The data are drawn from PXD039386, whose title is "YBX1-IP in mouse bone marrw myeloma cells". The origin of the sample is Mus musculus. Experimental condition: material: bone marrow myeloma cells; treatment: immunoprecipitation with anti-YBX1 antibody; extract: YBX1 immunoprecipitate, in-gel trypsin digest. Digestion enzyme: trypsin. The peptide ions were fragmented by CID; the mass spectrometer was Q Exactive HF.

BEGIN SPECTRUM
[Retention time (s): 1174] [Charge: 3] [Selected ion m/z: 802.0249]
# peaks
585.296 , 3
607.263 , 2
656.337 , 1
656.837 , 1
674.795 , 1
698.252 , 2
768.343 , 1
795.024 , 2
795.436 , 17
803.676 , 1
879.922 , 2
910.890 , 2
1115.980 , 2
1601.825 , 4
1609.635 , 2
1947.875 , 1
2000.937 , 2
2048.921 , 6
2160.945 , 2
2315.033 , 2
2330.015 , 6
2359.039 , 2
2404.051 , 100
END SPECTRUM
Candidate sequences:
#1 [Carbamidomethyl]-WC[Carbamidomethyl]DKSDEDDWSKPLPPSER (confidence 0.25)
#2 WC[Carbamidomethyl]DK[Carbamidomethyl]SDEDDWSKPLPPSER (confidence 0.05)
The peaks do not settle the modification site.
Observed mass: 2403.053 Da
Identified fragments (top candidate):
* 585.296 = y5
* 656.337 = y11(2+)
* 656.837 = y11(2+) iso1
* 795.436 = y7
* 1609.635 = b12
* 2000.937 = y17
* 2160.945 = y18
* 2404.051 = prec